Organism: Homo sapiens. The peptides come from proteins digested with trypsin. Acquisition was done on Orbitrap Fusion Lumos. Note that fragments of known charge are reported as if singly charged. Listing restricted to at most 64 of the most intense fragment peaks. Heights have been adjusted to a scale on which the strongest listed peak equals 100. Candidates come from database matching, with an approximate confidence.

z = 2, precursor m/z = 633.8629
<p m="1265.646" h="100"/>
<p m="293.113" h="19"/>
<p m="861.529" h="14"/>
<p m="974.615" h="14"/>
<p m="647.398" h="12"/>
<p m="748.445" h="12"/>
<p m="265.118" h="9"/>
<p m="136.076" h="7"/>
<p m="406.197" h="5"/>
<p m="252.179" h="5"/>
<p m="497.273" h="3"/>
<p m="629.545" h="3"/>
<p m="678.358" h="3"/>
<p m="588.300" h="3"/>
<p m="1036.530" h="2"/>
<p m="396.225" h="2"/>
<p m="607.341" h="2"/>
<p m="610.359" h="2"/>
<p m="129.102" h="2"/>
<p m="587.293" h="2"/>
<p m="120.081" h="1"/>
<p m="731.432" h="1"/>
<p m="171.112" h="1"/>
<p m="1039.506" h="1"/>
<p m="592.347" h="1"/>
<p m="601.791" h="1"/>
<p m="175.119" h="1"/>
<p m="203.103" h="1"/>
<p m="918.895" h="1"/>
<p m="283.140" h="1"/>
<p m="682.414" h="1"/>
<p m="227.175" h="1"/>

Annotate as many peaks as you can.
252.179,y2 +PK(+8)
647.398,y6
748.445,y7 +T
861.529,y8 +L
974.615,y9 +I
293.113,b2 +YE
406.197,b3 +I
265.118,a2
227.175,int IL
283.140,int PNA
396.225,int PNAI
136.076,imm. Y

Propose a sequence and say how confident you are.
* YEILTPNAIPK(+8), 99%

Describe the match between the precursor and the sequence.
m/z calculated: 633.8628. Resulting error: +0.1 ppm.

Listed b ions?
b2 and b3.

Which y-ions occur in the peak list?
y2, y6, y7, y8 and y9.

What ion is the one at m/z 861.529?
The peak at m/z 861.529 is y8: the last 8 residues (LTPNAIPK), charge 1+.